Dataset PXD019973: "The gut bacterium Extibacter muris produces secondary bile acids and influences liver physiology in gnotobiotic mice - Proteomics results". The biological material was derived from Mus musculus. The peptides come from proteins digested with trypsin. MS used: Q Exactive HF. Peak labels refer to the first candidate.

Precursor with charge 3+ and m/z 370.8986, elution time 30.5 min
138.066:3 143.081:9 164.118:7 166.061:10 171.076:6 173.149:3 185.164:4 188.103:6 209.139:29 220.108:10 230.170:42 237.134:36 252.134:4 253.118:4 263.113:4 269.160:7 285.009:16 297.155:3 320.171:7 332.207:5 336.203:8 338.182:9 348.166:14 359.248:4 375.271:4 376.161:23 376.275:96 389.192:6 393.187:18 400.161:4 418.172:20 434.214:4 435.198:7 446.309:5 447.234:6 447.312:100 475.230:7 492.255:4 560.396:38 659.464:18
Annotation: 447.312 is y(2), 376.275 is y(1), 230.170 is intact tag, 560.396 is y(3), 237.134 is internal VH, 209.139 is internal VH-CO, 659.464 is y(4), 338.182 is internal TVH, 336.203 is internal VHV, 435.198 is b(4)-NH3, 320.171 is internal TVH-H2O, 188.103 is a(2), 359.248 is y(1)-NH3, 434.214 is b(4)-H2O, 297.155 is b(3)-H2O
Possible sequences:
1. NTVHVLAK[TMT6plex] - 98%
Mods: a TMT 6/10/11-plex tag on K8
Explained intensity: 67%
Bond coverage: 4 of 7
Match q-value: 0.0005
Protein: Uricase (Uox, P25688)
Neutral mass: 1109.674 Da
Order taken from the database: N1-H4